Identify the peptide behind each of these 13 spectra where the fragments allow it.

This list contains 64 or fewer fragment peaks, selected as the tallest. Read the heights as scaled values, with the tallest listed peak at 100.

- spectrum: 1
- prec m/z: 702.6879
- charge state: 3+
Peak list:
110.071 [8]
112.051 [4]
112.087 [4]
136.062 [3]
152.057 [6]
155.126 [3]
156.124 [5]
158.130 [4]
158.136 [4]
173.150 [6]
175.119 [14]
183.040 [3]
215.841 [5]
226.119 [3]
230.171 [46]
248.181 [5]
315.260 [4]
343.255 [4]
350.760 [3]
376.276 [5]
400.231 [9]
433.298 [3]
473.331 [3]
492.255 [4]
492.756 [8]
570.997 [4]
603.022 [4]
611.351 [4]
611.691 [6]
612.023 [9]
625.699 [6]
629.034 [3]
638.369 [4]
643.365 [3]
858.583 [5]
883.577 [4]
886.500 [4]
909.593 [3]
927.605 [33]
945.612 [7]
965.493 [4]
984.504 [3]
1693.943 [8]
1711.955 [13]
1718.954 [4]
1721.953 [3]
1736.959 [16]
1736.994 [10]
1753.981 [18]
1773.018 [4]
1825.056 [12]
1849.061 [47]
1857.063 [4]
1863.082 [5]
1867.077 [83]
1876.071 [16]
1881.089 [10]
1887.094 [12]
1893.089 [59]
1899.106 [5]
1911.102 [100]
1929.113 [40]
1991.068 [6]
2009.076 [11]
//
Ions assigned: 175.119 [y1], 400.231 [y3], 643.365 [y5], 343.255 [b1], 350.760 [b2++], 858.583 [b4], 492.255 [y9-H3PO4++], 927.605 [b5-H3PO4], 315.260 [a1], 112.087 [imm(R-NH3)], 230.171 [tag ion]
Proposed peptides:
* (+229.16)-LK(+229.16)GTS(+79.97)PSSS(+79.97)SRPQR (25%)
* (+229.16)-LK(+229.16)GTS(+79.97)PS(+79.97)SSSRPQR (15%)
* (+229.16)-LK(+229.16)GTS(+79.97)PSS(+79.97)SSRPQR (15%)
* (+229.16)-LK(+229.16)GTSPS(+79.97)SS(+79.97)SRPQR (10%)

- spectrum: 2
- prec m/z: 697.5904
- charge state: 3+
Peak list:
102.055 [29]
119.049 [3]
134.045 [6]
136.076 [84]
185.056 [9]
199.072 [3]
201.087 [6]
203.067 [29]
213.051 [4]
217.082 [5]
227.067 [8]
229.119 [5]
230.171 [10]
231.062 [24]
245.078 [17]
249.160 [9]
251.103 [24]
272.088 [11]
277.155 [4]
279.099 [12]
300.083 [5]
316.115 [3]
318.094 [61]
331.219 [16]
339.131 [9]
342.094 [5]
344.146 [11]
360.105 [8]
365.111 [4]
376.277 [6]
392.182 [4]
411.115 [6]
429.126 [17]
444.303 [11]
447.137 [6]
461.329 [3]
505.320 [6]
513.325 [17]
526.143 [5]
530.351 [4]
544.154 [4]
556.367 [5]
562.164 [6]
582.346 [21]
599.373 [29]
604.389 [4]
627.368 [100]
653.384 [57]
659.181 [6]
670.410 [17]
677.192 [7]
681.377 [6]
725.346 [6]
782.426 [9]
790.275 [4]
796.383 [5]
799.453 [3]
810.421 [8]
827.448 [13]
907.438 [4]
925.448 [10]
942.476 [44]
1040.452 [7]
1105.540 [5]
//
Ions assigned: 134.045 [y1], 331.219 [b1], 444.303 [b2], 725.346 [b4], 796.383 [b5], 1040.452 [b7], 203.067 [y2-H3PO4], 318.094 [y3-H3PO4], 447.137 [y4-H3PO4], 562.164 [y5-H3PO4], 677.192 [y6-H3PO4], 790.275 [y7-H3PO4], 513.325 [b3-H3PO4], 627.368 [b4-H3PO4], 827.448 [b6-H3PO4], 942.476 [b7-H3PO4], 1105.540 [b8-H3PO4], 201.087 [internal AE], 217.082 [internal ED-CO], 227.067 [internal ED-H2O], 229.119 [internal LD], 231.062 [internal DD], 245.078 [internal ED], 249.160 [internal YL-CO], 251.103 [internal DY-CO], 277.155 [internal YL], 279.099 [internal DY], 316.115 [internal AED], 342.094 [internal DDE-H2O], 344.146 [internal LDD], 360.105 [internal DDE], 392.182 [internal DYL], 102.055 [imm(E)], 136.076 [imm(Y)], 230.171 [tag ion]
Proposed peptides:
* (+229.16)-TLS(+79.97)NAEDYLDDEDS(+79.97)D (99%)
From protein: Osteoclast-stimulating factor 1 (OSTF1, Q92882)
Order taken from the database: S3-N4, E6-D7, Y8-S14

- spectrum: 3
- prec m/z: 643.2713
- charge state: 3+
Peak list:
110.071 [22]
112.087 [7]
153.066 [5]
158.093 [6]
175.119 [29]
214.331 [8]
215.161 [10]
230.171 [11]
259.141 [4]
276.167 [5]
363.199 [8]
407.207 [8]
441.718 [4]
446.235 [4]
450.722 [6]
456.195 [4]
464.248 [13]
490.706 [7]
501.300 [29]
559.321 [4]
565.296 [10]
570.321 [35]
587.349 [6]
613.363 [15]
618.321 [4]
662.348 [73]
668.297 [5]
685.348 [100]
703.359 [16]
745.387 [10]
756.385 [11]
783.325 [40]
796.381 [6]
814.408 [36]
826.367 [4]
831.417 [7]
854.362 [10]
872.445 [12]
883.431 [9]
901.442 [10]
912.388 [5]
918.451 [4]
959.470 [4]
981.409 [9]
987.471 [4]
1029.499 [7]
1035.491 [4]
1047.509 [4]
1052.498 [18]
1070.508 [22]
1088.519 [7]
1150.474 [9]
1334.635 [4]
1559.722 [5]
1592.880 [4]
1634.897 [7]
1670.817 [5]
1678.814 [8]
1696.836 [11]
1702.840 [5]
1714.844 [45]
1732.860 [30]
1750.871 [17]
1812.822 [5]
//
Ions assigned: 175.119 [y1], 276.167 [y2], 363.199 [y3], 464.248 [y4], 565.296 [y5], 662.348 [y6], 501.300 [b2], 668.297 [b3], 783.325 [b4], 854.362 [b5], 456.195 [b6++], 158.093 [y1-NH3], 259.141 [y2-NH3], 446.235 [y4-H2O], 745.387 [y7-H3PO4], 912.388 [y8-H2O], 1047.509 [y11-H3PO4], 570.321 [b3-H3PO4], 685.348 [b4-H3PO4], 756.385 [b5-H3PO4], 407.207 [b6-H3PO4++], 450.722 [b7-H3PO4++], 490.706 [b7-H2O++], 987.471 [b8-H3PO4], 826.367 [a5], 112.087 [imm(R-NH3)], 230.171 [tag ion]
Proposed peptides:
* (+229.16)-RDS(+79.97)DAGSST(+79.97)PTTSTR (95%)
From protein: SWI/SNF-related matrix-associated actin-dependent regulator of chromatin subfamily A member 4 (SMARCA4, P51532)
Order taken from the database: R1-D2, S7-T9

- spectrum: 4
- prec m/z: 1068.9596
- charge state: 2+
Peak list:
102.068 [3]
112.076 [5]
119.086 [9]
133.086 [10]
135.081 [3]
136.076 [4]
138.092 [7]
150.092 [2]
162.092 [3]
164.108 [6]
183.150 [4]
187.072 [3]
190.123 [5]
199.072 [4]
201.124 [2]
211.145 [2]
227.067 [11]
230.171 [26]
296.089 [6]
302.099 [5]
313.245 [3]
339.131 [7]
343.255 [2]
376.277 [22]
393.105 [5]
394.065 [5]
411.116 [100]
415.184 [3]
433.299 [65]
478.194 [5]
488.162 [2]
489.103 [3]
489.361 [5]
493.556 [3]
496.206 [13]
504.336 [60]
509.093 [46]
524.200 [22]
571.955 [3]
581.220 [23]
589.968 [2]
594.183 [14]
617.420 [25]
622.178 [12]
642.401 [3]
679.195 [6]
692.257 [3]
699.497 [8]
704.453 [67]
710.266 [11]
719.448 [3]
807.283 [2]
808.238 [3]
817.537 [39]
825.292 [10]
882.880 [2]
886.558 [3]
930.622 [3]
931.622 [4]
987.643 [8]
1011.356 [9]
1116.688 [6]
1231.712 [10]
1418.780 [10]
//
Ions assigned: 376.277 [y1], 433.299 [y2], 504.336 [y3], 617.420 [y4], 704.453 [y5], 817.537 [y6], 930.622 [y7], 987.643 [y8], 1116.688 [y9], 1231.712 [y10], 227.067 [b2-H3PO4], 394.065 [b3-H3PO4], 509.093 [b4-H3PO4], 622.178 [b5-H3PO4], 679.195 [b6-H3PO4], 808.238 [b7-H3PO4], 187.072 [internal GE], 201.124 [internal LS], 302.099 [internal GED], 415.184 [internal DLGE], 230.171 [tag ion], 931.622 [y7 isotope]
Proposed peptides:
* (+42.01)-S(+79.97)DS(+79.97)DLGEDEGLLSLAGK(+229.16) (99%)
From protein: Homeobox protein TGIF2 (TGIF2, Q9GZN2)
Order taken from the database: S1-E7

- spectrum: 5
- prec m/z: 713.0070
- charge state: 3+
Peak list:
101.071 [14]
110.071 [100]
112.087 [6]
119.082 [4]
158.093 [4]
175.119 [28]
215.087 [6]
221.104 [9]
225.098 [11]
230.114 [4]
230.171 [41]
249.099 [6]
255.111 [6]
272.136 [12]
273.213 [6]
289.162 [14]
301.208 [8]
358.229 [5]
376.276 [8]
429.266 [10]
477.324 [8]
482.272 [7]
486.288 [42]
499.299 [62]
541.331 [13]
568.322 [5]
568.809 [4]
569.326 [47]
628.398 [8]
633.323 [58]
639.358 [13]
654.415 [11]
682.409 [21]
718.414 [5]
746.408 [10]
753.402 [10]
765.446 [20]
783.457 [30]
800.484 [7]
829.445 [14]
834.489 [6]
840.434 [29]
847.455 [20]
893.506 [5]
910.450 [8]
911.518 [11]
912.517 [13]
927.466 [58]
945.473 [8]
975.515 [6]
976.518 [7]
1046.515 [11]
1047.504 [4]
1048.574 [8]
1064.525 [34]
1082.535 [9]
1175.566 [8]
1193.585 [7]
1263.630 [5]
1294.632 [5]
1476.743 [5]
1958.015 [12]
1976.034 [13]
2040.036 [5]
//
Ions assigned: 175.119 [y1], 289.162 [y2], 499.299 [y4], 301.208 [b1], 358.229 [b2], 429.266 [b3], 486.288 [b4], 633.323 [b5], 746.408 [b6], 847.455 [b7], 975.515 [b8], 158.093 [y1-NH3], 272.136 [y2-NH3], 482.272 [y4-NH3], 568.322 [y5-H3PO4], 639.358 [y6-H3PO4], 753.402 [y7-H3PO4], 840.434 [y8-H3PO4], 927.466 [y9-H3PO4], 1064.525 [y10-H3PO4], 569.326 [b5-CH4SO], 682.409 [b6-CH4SO], 783.457 [b7-CH4SO], 829.445 [b7-H2O], 911.518 [b8-CH4SO], 1048.574 [b9-CH4SO], 273.213 [a1], 718.414 [a6], 225.098 [internal HS], 230.114 [internal TQ], 101.071 [imm(Q)], 110.071 [imm(H)], 112.087 [imm(R-NH3)], 230.171 [tag ion], 976.518 [b8 isotope]
Proposed peptides:
* (+229.16)-AGAGM(+15.99)ITQHSSNAS(+79.97)PINR (99%)
From protein: SAFB-like transcription modulator (SLTM, Q9NWH9)
Order taken from the database: H9-S14, P15-I16

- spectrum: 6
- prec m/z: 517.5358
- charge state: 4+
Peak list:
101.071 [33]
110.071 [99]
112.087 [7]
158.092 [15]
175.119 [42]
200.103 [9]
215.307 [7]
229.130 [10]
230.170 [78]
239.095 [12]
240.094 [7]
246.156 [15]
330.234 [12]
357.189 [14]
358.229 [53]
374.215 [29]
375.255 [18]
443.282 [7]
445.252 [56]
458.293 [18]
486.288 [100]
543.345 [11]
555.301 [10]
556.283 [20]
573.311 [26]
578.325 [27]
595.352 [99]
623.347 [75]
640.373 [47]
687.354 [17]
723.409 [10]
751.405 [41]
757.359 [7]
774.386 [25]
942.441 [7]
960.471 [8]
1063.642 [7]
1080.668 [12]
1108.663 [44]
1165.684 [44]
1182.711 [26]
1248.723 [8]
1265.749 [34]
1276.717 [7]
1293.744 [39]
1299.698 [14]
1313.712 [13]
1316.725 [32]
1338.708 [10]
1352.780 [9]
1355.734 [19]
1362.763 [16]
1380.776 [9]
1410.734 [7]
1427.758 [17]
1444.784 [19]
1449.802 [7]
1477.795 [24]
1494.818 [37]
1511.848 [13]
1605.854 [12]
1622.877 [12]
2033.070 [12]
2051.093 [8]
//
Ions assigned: 175.119 [y1], 246.156 [y2], 374.215 [y3], 445.252 [y4], 573.311 [y5], 687.354 [y6], 774.386 [y7], 1316.725 [y10], 1444.784 [y11], 358.229 [b1], 486.288 [b2], 623.347 [b3], 751.405 [b4], 1108.663 [b5], 1165.684 [b6], 1293.744 [b7], 1380.776 [b8], 1494.818 [b9], 1622.877 [b10], 158.092 [y1-NH3], 229.130 [y2-NH3], 357.189 [y3-NH3], 556.283 [y5-NH3], 757.359 [y7-NH3], 942.441 [y9-NH3], 1299.698 [y10-NH3], 1427.758 [y11-NH3], 1276.717 [b7-NH3], 1362.763 [b8-H2O], 1477.795 [b9-NH3], 1605.854 [b10-NH3], 330.234 [a1], 458.293 [a2], 595.352 [a3], 723.409 [a4], 1080.668 [a5], 1265.749 [a7], 1352.780 [a8], 200.103 [internal QA], 543.345 [internal QK(+229.16)G], 101.071 [imm(Q)], 110.071 [imm(H)], 112.087 [imm(R-NH3)], 230.170 [tag ion]
Proposed peptides:
* (+229.16)-QQHQK(+229.16)GQSNQAQAR (99%)
From protein: Insulin-like growth factor 2 mRNA-binding protein 1 (IGF2BP1, Q9NZI8)
Order taken from the database: none

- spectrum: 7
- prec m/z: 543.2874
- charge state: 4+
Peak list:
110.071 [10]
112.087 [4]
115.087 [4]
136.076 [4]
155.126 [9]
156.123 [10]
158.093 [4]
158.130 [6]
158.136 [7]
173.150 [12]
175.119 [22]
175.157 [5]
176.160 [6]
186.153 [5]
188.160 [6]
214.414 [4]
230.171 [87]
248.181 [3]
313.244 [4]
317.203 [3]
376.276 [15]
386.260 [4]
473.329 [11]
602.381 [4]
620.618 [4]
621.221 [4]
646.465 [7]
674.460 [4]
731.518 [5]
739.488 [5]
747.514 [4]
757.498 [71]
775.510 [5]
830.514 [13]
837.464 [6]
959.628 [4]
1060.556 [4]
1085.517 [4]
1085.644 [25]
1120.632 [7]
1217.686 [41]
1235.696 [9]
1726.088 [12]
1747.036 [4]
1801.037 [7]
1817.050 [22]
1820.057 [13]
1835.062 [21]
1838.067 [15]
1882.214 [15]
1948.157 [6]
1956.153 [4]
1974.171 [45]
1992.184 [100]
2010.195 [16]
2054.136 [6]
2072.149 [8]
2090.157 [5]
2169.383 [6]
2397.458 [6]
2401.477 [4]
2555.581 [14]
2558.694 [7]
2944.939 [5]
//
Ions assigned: 175.119 [y1], 317.203 [b1], 674.460 [b2], 158.093 [y1-NH3], 1120.632 [y8-H3PO4], 1217.686 [y9-H3PO4], 757.498 [b3-H3PO4], 837.464 [b3-H2O], 646.465 [a2], 112.087 [imm(R-NH3)], 136.076 [imm(Y)], 230.171 [tag ion]
Proposed peptides:
* (+229.16)-SK(+229.16)T(+79.97)PPK(+229.16)SYS(+79.97)TAR (40%)
* (+229.16)-SK(+229.16)T(+79.97)PPK(+229.16)S(+79.97)YSTAR (30%)
* (+229.16)-SK(+229.16)T(+79.97)PPK(+229.16)SYST(+79.97)AR (10%)

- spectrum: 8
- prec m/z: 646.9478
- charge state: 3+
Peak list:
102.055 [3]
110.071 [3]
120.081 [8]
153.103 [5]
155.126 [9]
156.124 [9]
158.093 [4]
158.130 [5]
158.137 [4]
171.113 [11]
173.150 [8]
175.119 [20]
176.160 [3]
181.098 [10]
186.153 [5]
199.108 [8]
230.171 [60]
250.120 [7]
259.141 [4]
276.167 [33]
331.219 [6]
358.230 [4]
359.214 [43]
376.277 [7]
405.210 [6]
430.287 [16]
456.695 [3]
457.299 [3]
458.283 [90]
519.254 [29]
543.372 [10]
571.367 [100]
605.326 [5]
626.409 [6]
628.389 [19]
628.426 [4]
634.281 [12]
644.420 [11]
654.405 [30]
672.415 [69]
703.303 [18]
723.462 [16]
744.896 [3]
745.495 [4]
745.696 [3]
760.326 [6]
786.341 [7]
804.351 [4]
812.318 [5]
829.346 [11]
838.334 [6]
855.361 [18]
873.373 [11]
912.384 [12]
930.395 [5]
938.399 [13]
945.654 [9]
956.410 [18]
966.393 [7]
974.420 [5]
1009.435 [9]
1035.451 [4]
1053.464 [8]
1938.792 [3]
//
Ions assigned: 175.119 [y1], 276.167 [y2], 405.210 [y3], 519.254 [y4], 634.281 [y5], 359.214 [b1], 458.283 [b2], 571.367 [b3], 672.415 [b4], 158.093 [y1-NH3], 259.141 [y2-NH3], 703.303 [y6-H3PO4], 804.351 [y7-H3PO4], 654.405 [b4-H2O], 331.219 [a1], 430.287 [a2], 543.372 [a3], 644.420 [a4], 171.113 [internal TP-CO], 181.098 [internal TP-H2O], 199.108 [internal TP], 102.055 [imm(E)], 230.171 [tag ion]
Proposed peptides:
* (+229.16)-EVLTPTS(+79.97)TS(+79.97)DNETR (55%)
* (+229.16)-EVLTPT(+79.97)STS(+79.97)DNETR (35%)
From protein: Ubiquitin carboxyl-terminal hydrolase 34 (USP34, Q70CQ2)

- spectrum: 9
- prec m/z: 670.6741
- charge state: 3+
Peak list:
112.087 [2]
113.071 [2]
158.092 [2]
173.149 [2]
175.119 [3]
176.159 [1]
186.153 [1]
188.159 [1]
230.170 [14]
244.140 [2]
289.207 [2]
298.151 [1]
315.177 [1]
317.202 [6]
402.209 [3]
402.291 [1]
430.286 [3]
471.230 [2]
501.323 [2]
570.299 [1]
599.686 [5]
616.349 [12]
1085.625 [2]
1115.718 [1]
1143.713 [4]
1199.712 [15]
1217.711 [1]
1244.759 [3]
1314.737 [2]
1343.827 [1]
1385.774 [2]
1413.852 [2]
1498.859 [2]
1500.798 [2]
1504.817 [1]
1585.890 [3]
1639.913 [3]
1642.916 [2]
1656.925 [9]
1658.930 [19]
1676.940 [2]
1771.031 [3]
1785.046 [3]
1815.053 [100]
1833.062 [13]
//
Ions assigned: 175.119 [y1], 317.202 [b1], 430.286 [b2], 501.323 [b3], 616.349 [b4], 1143.713 [b7], 1244.759 [b8], 1343.827 [b9], 158.092 [y1-NH3], 244.140 [y2-H3PO4], 315.177 [y3-H3PO4], 402.209 [y4-H3PO4], 289.207 [a1], 402.291 [a2], 1115.718 [a7], 112.087 [imm(R-NH3)], 230.170 [tag ion]
Proposed peptides:
* (+229.16)-SLADIGK(+229.16)TVS(+79.97)SAS(+79.97)R (70%)
* (+229.16)-SLADIGK(+229.16)TVS(+79.97)S(+79.97)ASR (20%)
From protein: Electrogenic sodium bicarbonate cotransporter 1 (SLC4A4, Q9Y6R1)

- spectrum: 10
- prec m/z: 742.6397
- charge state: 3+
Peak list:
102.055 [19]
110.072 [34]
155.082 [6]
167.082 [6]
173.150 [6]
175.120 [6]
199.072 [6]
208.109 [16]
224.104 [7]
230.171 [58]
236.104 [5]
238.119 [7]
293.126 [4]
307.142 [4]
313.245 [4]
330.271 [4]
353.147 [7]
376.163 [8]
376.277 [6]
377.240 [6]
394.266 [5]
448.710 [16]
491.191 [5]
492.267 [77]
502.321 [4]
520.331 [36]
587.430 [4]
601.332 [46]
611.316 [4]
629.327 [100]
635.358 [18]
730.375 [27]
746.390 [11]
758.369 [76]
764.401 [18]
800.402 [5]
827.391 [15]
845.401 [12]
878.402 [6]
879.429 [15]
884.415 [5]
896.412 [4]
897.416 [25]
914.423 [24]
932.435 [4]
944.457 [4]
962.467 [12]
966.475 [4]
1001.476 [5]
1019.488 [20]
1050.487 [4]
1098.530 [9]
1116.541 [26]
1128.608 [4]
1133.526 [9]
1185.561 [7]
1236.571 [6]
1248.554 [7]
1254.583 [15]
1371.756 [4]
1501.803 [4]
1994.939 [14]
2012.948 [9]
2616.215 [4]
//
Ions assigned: 520.331 [y3], 635.358 [y4], 764.401 [y5], 879.429 [y6], 377.240 [b1], 492.267 [b2], 629.327 [b3], 758.369 [b4], 845.401 [b5], 502.321 [y3-H2O], 746.390 [y5-H2O], 962.467 [y7-H3PO4], 1019.488 [y8-H3PO4], 1116.541 [y9-H3PO4], 611.316 [b3-H2O], 827.391 [b5-H2O], 914.423 [b6-H3PO4], 601.332 [a3], 730.375 [a4], 155.082 [internal PG], 102.055 [imm(E)], 110.072 [imm(H)], 230.171 [tag ion]
Proposed peptides:
* (+229.16)-FDHESS(+79.97)PGT(+79.97)DEDK(+229.16)SG (98%)
From protein: Peptidyl-prolyl cis-trans isomerase G (PPIG, Q13427)
Order taken from the database: S6-T9, K13-G15

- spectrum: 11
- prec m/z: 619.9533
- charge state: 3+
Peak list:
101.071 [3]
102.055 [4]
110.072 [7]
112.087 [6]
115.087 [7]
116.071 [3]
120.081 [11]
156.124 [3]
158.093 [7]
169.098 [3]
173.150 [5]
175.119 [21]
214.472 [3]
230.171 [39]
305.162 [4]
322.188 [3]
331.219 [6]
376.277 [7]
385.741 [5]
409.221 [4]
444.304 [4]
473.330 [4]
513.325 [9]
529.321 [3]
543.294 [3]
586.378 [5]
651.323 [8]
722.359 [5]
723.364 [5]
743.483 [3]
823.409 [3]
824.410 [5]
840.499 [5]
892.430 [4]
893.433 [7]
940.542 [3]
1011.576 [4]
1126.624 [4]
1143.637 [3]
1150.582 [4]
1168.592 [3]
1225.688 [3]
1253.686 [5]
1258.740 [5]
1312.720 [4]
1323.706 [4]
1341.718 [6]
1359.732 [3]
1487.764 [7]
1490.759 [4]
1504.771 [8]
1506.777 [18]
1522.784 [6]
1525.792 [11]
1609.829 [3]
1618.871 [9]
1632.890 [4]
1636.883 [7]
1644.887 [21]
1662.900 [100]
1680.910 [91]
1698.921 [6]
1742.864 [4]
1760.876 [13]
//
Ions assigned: 175.119 [y1], 322.188 [y2], 409.221 [y3], 651.323 [y5], 722.359 [y6], 823.409 [y7], 331.219 [b1], 444.304 [b2], 158.093 [y1-NH3], 305.162 [y2-NH3], 892.430 [y8-H3PO4], 513.325 [b3-H3PO4], 385.741 [b5-H3PO4++], 101.071 [imm(Q)], 112.087 [imm(R-NH3)], 120.081 [imm(F)], 230.171 [tag ion]
Proposed peptides:
* (+229.16)-TLS(+79.97)TRS(+79.97)TANQSFR (85%)
* (+229.16)-TLST(+79.97)RS(+79.97)TANQSFR (5%)
From protein: Rho-associated protein kinase 1 (ROCK1, Q13464)
Order taken from the database: S3-S6, N9-Q10

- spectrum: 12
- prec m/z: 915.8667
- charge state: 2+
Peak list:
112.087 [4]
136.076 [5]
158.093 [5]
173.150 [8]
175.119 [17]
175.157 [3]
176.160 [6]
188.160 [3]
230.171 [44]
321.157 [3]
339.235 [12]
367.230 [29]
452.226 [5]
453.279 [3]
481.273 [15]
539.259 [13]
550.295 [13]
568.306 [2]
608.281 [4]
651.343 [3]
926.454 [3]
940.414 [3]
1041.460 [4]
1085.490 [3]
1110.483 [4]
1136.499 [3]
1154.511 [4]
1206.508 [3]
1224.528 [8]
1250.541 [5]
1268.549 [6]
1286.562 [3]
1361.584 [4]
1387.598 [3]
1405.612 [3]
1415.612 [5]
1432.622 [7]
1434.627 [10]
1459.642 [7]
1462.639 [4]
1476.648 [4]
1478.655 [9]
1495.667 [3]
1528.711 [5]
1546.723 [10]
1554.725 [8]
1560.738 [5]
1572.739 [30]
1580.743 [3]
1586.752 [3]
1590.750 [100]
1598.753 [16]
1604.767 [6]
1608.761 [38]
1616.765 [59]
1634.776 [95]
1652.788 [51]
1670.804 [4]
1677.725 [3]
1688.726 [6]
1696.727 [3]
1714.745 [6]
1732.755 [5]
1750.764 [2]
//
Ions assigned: 175.119 [y1], 452.226 [y4], 539.259 [y5], 367.230 [b1], 481.273 [b2], 158.093 [y1-NH3], 321.157 [y2-NH3], 608.281 [y6-H3PO4], 1085.490 [y11-H3PO4], 550.295 [b3-H3PO4], 651.343 [b4-H3PO4], 926.454 [b7-H3PO4], 339.235 [a1], 453.279 [a2], 112.087 [imm(R-NH3)], 136.076 [imm(Y)], 230.171 [tag ion]
Proposed peptides:
* (+229.16)-HNS(+79.97)TTSSTS(+79.97)SGGYR (55%)
* (+229.16)-HNST(+79.97)TSSTS(+79.97)SGGYR (15%)
* (+229.16)-HNSTT(+79.97)SSTS(+79.97)SGGYR (5%)
* (+229.16)-HNSTTS(+79.97)STS(+79.97)SGGYR (5%)

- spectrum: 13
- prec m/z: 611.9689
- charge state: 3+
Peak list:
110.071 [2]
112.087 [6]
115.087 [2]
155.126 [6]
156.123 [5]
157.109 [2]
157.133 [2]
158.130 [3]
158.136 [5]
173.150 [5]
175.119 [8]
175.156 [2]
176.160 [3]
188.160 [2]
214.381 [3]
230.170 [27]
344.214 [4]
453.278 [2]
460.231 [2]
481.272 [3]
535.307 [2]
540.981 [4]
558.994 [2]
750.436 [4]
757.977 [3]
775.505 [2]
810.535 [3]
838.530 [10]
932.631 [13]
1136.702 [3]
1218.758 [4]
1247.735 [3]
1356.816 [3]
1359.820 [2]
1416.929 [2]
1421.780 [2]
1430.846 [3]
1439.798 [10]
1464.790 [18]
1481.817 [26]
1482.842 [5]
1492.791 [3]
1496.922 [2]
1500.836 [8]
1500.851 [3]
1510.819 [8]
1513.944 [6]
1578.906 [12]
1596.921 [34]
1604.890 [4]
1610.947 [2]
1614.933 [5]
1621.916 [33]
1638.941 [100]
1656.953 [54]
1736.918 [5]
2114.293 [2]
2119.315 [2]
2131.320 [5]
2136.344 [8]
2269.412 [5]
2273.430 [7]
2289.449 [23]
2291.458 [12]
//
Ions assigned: 175.119 [y1], 344.214 [b1], 481.272 [b2], 838.530 [b3], 1492.791 [b8], 157.109 [y1-H2O], 1247.735 [b7-H3PO4], 453.278 [a2], 810.535 [a3], 1464.790 [a8], 110.071 [imm(H)], 112.087 [imm(R-NH3)], 230.170 [tag ion]
Proposed peptides:
* (+229.16)-NHK(+229.16)PS(+79.97)RSFS(+79.97)R (40%)
* (+229.16)-NHK(+229.16)PSRS(+79.97)FS(+79.97)R (35%)
* (+229.16)-NHK(+229.16)PS(+79.97)RS(+79.97)FSR (10%)
From protein: Serine/arginine-rich splicing factor 3 (SRSF3, P84103)

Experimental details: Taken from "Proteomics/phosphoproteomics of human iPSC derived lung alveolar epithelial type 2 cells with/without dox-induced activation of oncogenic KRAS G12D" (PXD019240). The biological material was derived from Homo sapiens. Enzymatic digestion was performed using trypsin. The mass spectrometer was Q Exactive HF-X. Fragments with a clear isotope pattern were recalculated as singly charged ions.